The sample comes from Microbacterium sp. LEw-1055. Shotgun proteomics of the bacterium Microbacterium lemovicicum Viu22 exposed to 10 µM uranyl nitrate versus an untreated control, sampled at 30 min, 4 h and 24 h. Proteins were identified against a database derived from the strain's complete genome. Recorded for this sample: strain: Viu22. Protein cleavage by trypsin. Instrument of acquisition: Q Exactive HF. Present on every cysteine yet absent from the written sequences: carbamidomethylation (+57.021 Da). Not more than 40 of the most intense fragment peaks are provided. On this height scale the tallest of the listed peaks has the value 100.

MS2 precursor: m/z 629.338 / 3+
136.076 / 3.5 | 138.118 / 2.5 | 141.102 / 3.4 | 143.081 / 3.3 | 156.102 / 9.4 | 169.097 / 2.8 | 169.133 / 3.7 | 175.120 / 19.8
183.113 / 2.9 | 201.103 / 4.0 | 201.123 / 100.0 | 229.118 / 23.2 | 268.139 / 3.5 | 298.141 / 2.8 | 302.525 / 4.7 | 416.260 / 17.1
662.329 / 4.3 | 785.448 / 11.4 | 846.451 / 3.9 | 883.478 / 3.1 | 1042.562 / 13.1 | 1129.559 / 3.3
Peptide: DIISMGARPVAIMDQLR
Confidence: 0.90
Competing matches: none close
Modified residues: none
Calculated mass: 1884.9914 Da
Intensity explained: 74%
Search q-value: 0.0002
Precursor neutral mass: 1884.992 Da
Stretches of unproven order: D1-I2, I3-R8, P9-V10, A11-I12, M13-D14, Q15-L16
Fragment annotation:
175.120  y1
201.123  a2
229.118  b2
416.260  y3
662.329  y5
846.451  y7
1042.562  y9